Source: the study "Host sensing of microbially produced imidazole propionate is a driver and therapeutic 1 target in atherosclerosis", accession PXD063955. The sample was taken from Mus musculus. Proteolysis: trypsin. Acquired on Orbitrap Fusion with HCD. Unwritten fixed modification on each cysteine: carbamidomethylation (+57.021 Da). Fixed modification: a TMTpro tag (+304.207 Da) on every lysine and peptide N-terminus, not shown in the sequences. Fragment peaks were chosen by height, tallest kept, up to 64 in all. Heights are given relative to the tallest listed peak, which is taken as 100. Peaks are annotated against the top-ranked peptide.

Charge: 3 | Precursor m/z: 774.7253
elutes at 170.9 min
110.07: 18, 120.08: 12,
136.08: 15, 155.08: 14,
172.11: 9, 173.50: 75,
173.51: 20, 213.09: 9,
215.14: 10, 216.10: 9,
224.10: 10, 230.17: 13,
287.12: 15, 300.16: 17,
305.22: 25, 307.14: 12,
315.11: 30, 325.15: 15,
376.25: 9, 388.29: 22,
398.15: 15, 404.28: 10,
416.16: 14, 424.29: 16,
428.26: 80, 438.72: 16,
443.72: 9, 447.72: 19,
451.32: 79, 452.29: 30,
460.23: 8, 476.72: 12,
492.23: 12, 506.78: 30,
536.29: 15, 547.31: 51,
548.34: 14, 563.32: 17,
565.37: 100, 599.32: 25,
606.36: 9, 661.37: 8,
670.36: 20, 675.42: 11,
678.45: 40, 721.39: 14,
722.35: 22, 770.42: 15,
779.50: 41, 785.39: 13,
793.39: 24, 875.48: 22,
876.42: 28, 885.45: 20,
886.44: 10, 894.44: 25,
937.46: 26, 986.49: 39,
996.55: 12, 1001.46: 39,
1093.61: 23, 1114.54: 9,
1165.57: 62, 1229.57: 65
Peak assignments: 120.08 -> immonium F | 305.22 -> cleaved tag | 315.11 -> int PGC | 416.16 -> int PGCT | 424.29 -> a1 | 451.32 -> y1 | 452.29 -> b1 | 547.31 -> y7++ | 548.34 -> y2-NH3 | 565.37 -> y2 | 599.32 -> b2 | 606.36 -> b3-CH4SO | 661.37 -> y9++ | 670.36 -> b3 | 678.45 -> y3 | 721.39 -> b4-CH4SO | 779.50 -> y4 | 785.39 -> b4 | 886.44 -> b5 | 937.46 -> b6-CH4SO | 996.55 -> y6 | 1001.46 -> b6 | 1093.61 -> y7 | 1165.57 -> b8-CH4SO | 1229.57 -> b8
Best match: FM(+15.99)ADTDLDPGCTLNK
Posterior probability: 99%
Modified residues: oxidation on M2; Elemental formula: C87[13C]14H162N20[15N]4O33S2; Explained intensity: 51%; Taxon: Mus musculus; Precursor neutral mass: 2321.154 Da; Order taken from the database: L7-D8, G10-C11